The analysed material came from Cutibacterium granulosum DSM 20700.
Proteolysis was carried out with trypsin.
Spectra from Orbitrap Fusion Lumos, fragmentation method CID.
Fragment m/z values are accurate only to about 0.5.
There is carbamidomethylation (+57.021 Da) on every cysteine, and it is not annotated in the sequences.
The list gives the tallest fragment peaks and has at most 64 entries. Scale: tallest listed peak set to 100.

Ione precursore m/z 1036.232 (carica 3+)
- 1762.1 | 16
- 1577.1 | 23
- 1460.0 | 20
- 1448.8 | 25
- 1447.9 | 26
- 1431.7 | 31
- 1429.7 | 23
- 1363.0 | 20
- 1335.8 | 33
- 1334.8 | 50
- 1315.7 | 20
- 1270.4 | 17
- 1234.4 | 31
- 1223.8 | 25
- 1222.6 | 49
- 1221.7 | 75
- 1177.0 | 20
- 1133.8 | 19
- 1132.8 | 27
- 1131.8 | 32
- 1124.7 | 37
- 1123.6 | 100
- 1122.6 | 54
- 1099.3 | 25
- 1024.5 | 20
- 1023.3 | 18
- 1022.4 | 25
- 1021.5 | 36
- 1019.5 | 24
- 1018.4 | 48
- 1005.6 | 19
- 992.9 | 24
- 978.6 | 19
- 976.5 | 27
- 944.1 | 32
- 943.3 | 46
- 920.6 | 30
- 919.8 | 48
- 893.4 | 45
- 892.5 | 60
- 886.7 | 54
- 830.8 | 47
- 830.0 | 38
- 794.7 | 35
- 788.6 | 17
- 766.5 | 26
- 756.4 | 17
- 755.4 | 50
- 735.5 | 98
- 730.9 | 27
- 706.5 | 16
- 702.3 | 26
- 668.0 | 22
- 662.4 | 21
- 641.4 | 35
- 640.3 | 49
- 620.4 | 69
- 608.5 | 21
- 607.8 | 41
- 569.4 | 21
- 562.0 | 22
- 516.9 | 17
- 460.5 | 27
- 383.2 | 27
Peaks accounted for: y3 383.2 | y4 569.4 | y5 640.3 | y6 755.4 | y7 892.5 | y8 1021.5 | y9 1122.6 | y9++ 562.0 | y10 1221.7 | y11 1334.8 | y11++ 668.0 | y12 1447.9 | y14++ 788.6 | b6 706.5 | b13++ 702.3 | b14++ 730.9 | b15++ 766.5 | b17++ 830.8 | b23++ 1177.0 | b24++ 1234.4 | b26++ 1363.0 | b27++ 1431.7 | y12-H2O 1429.7 | b22-H2O++ 1099.3 | a9 1005.6 | y6 isotope 756.4 | y8 isotope 1022.4 | y10 isotope 1222.6 | y11 isotope 1335.8 | y12 isotope 1448.8
Putative peptide: RLHGIEN[+0.9840]VLVTLGGAGALLVTEHDAWHAR, high
Modifications: deamidation on N7
Formula: C138H220N42O40
Explained intensity: 45%
Order not shown by the fragments: R1-E6, N7-G13, G16-A17, A28-R29